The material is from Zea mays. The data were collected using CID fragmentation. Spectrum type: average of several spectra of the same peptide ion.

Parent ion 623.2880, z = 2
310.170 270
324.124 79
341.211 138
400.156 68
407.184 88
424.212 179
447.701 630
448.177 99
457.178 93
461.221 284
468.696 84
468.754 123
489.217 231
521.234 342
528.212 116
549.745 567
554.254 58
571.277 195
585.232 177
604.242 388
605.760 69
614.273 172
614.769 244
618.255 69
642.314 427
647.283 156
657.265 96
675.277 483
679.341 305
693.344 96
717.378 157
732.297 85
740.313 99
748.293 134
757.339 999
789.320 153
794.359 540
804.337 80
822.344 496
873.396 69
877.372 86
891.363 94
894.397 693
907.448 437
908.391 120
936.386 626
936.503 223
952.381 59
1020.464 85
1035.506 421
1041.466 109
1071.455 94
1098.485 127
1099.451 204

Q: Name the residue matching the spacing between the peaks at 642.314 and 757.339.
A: That is a gap of 115.025, so it matches aspartate (D) (residue mass 115.027).

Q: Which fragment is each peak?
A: 310.170 is y2 +YK, 424.212 is y3 +N, 571.277 is y4 +F, 642.314 is y5 +A, 757.339 is y6 +D, 894.397 is y7 +H, 447.701 is y7 2+, 1041.466 is y8 +F, 521.234 is y8 2+, 1098.485 is y9 +G, 549.745 is y9 2+, 489.217 is b4, 604.242 is b5 +D, 675.277 is b6 +A, 822.344 is b7 +F, 936.386 is b8 +N, 468.696 is b8 2+, 1099.451 is b9 +Y, 407.184 is y3-NH3, 554.254 is y4-NH3, 740.313 is y6-NH3, 877.372 is y7-NH3, 657.265 is b6-H2O, 804.337 is b7-H2O, 461.221 is a4, 647.283 is a6, 794.359 is a7, 908.391 is a8, 1071.455 is a9, 614.273 is precursor-H2O 2+, 614.769 is precursor-NH3 2+, 324.124 is int HDA, 400.156 is int FHD, 448.177 is int DAFN, 457.178 is int GFHD

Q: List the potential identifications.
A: FGFHDAFNYK [confident, 99%]

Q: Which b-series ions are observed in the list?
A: b4, b5, b6, b7, b8 and b9.

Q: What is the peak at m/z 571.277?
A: You are looking at y4 at m/z 571.277, which corresponds to the last 4 residues (FNYK), charge 1+.

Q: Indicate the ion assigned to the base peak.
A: m/z 757.339 is y6: the last 6 residues (DAFNYK), charge 1+.

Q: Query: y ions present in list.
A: y2, y3, y4, y5, y6, y7, y8 and y9.